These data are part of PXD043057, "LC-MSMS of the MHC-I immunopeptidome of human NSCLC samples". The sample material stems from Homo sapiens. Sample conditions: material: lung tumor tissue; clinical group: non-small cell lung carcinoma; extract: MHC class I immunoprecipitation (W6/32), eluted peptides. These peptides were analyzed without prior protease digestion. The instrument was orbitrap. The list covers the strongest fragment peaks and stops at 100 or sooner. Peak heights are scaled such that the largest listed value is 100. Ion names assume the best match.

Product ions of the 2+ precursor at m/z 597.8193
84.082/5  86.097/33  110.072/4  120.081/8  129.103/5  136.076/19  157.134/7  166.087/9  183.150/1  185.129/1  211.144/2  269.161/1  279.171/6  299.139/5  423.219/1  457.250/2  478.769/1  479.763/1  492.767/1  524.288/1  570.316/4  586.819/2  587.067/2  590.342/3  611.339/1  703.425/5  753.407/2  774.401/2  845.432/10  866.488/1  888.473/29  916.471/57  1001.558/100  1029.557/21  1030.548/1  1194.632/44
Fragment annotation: Imm-K-NH3 84.08; Imm-L/I 86.10; Imm-F 120.08; Imm-Y 136.08; internal AI-CO 157.13; y1 166.09; internal AI 185.13; y2 279.17; a2 299.14; b6²⁺ 423.22; b4 611.34; b5 774.40; b6 845.43; a7 888.47; b7 916.47; a8 1001.56; b8 1029.56; p 1194.63
Candidate: YYRKYAAIF (99%)
Molecular formula: C60H83N13O13 | Monoisotopic mass: 1193.6233 Da | Precursor error: +0.6 ppm | Bond coverage: 5 of 8 | Protein match: Glycoprotein hormones alpha chain (CGA, P01215) | Species: Homo sapiens | Residues whose order the peaks leave open: Y1-K4